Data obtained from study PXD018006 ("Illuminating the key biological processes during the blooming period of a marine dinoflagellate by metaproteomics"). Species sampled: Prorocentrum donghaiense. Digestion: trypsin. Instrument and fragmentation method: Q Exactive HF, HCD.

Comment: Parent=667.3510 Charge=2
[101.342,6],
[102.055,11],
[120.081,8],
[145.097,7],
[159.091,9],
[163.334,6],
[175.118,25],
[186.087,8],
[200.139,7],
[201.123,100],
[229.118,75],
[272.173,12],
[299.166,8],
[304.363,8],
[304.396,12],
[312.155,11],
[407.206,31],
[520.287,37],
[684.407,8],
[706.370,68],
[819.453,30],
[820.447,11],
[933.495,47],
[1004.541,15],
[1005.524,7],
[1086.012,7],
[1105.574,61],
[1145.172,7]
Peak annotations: y1 at 175.118 | y3 at 407.206 | y4 at 520.287 | y5 at 706.370 | y6 at 819.453 | y7 at 933.495 | y8 at 1004.541 | y9 at 1105.574 | b2 at 229.118 | b3-H2O at 312.155 | a2 at 201.123 | internal AN at 186.087 | immonium E at 102.055 | immonium W at 159.091
Top hit: VETANLWIMTR [very strong, 99%]
Modified residues: none
Formula: C59H96N16O17S
Monoisotopic mass: 1332.6860 Da
Error: +1.1 ppm
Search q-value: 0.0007
Precursor neutral mass: 1332.687 Da
Stretches of unproven order: V1-E2, M9-T10